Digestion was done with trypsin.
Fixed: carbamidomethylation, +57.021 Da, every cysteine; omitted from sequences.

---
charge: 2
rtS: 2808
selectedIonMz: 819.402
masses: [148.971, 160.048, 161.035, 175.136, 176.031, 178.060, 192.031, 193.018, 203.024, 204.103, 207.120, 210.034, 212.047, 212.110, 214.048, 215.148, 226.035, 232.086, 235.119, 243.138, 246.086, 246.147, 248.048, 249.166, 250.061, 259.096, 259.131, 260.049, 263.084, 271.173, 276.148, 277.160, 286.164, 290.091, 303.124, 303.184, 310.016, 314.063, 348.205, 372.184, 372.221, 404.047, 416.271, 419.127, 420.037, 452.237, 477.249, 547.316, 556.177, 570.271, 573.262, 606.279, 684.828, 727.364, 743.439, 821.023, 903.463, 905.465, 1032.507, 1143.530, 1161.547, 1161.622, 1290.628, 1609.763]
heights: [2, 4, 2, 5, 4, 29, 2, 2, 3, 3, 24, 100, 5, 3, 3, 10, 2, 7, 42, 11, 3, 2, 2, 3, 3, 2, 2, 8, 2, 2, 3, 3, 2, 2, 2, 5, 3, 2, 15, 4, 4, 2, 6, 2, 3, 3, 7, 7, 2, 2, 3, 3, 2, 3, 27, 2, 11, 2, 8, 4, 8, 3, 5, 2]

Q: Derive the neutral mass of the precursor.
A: 1636.789 Da, calculated as (m/z − 1.00728) × 2.

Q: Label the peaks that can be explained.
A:
303.184 → y2
416.271 → y3
547.316 → y4
743.439 → y6
372.221 → y6(2+)
903.463 → y7
452.237 → y7(2+)
1032.507 → y8
1161.547 → y9
1290.628 → y10
235.119 → b2
348.205 → b3
477.249 → b4
606.279 → b5
286.164 → y2-NH3
1143.530 → y9-H2O
207.120 → a2
372.184 → int LEE
419.127 → int EEC

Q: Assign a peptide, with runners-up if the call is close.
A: AYLEEECPVMLQR
Probability: 0.99
Could also be: n/a

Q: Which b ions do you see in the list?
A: b2, b3, b4 and b5.

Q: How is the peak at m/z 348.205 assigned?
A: m/z 348.205: b3, the first 3 residues (AYL), charge 1+.